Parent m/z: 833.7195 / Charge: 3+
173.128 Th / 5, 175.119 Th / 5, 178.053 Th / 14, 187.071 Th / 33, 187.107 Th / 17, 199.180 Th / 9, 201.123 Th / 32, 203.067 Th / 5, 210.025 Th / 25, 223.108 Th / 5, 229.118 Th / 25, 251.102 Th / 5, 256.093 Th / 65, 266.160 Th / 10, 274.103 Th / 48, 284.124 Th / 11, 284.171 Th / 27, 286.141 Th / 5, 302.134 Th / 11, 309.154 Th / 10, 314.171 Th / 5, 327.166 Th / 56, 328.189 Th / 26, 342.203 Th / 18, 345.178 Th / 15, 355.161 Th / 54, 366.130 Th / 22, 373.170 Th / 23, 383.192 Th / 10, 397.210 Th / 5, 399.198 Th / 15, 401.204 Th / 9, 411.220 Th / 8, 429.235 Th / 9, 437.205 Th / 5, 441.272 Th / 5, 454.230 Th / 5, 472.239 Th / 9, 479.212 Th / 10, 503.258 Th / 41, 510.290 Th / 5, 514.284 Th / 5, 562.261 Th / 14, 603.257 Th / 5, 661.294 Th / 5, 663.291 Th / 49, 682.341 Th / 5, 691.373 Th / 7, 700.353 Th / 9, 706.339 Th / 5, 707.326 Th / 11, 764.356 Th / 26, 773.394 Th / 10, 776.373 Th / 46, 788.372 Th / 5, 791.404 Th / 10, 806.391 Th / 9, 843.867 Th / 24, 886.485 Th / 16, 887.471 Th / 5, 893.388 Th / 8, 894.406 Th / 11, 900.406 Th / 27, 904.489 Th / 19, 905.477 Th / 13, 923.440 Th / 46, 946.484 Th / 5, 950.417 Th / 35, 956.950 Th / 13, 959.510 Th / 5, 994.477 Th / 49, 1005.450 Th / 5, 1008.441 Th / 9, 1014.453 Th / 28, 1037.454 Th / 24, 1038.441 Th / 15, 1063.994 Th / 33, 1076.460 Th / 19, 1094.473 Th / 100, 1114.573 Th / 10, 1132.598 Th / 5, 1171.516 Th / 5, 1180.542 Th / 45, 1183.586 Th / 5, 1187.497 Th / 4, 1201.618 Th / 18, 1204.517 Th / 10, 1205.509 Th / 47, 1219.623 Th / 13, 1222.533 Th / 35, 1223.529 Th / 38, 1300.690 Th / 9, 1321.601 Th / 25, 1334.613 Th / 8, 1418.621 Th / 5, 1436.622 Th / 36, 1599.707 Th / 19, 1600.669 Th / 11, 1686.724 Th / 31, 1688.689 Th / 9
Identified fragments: y2+ 284.171; y3+ 399.198; y4+ 562.261; y6+ 764.356; y7+ 893.388; y8+ 950.417; y9+ 1037.454; y10+ 1094.473; y11+ 1222.533; y12+ 1321.601; y13+ 1436.622; y15+ 1686.724; y15++ 843.867; y16++ 900.406; y17++ 956.950; y18++ 1014.453; y19++ 1063.994; b2+ 187.071; b3+ 274.103; b4+ 373.170; b5+ 472.239; b7+ 700.353; y2-H2O+ 266.160; y10-H2O+ 1076.460; y11-H2O+ 1204.517; y11-NH3+ 1205.509; y11-NH3++ 603.257; y13-H2O+ 1418.621; y18-H2O++ 1005.450; b3-H2O+ 256.093; b4-H2O+ 355.161; b5-H2O+ 454.230; b7-H2O+ 682.341; a4+ 345.178; internal-LS-CO 173.128; internal-SV 187.107; internal-LS 201.123; internal-DS 203.067; internal-SY-CO 223.108; internal-DL 229.118; internal-SY 251.102; internal-DSV-H2O 284.124; internal-DSV 302.134; internal-VVD 314.171; internal-VDL 328.189; internal-DLL 342.203; internal-SYN[+0.9840] 366.130; internal-DSVV 401.204; internal-DLLS 429.235; internal-VDLL 441.272; internal-LSYN[+0.9840] 479.212; y11+ 13C 1223.529
Rank 1: ADSVVDLLSYN[+0.9840]VQGSGETTYDHK
Est. probability: 0.99
Other contenders: -
Modifications: deamidation on N11
Molecular formula: C107H163N27O42
Precursor mass error: -3.3 ppm
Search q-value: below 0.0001
Organism: Homo sapiens
Precursor neutral mass: 2498.137 Da
Order taken from the database: A1-D2, S9-Y10, H22-K23

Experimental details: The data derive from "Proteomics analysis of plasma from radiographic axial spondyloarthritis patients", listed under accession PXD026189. This sample is of Homo sapiens origin. Plasma depleted of six abundant proteins (Hu6 affinity cartridge), short SDS-PAGE migration, single band excised, trypsin digestion, label-free LC-MS/MS on Q Exactive HF. Sample conditions: material: depleted plasma; treatment: adalimumab; clinical group: axial spondyloarthritis, responder. Proteins were subjected to digestion with trypsin. The measurements were made on Q Exactive HF.